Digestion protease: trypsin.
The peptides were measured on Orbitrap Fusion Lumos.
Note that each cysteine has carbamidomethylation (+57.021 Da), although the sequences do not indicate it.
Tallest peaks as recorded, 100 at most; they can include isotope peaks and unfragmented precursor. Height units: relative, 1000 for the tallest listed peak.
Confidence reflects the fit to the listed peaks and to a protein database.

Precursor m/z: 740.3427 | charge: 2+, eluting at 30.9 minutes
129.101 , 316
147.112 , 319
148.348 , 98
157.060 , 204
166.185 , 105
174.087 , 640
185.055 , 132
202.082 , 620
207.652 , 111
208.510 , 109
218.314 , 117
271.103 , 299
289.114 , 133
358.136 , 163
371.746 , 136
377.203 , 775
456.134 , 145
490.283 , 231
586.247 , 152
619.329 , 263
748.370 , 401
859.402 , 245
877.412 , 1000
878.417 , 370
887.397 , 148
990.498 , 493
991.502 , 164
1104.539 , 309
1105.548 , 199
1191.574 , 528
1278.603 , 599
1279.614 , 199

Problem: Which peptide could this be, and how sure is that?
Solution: NSSSNLEEEITEK (0.99)

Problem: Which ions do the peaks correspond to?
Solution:
129.10 → y1-H2O+
147.11 → y1+
174.09 → a2+
185.06 → b2-NH3+
202.08 → b2+
271.10 → b3-H2O+
289.11 → b3+
358.14 → b4-H2O+
377.20 → y3+
490.28 → y4+
586.25 → b6-NH3+
619.33 → y5+
748.37 → y6+
859.40 → y7-H2O+
877.41 → y7+
878.42 → y7+ 13C
990.50 → y8+
991.50 → y8+ 13C
1104.54 → y9+
1105.55 → y9+ 13C
1191.57 → y10+
1278.60 → y11+
1279.61 → y11+ 13C

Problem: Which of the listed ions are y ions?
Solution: y1, y3, y4, y5, y6, y7, y8, y9, y10 and y11.

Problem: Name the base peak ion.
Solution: m/z 877.412 is assigned as y7+, that is, the last 7 residues (EEEITEK), charge 1+.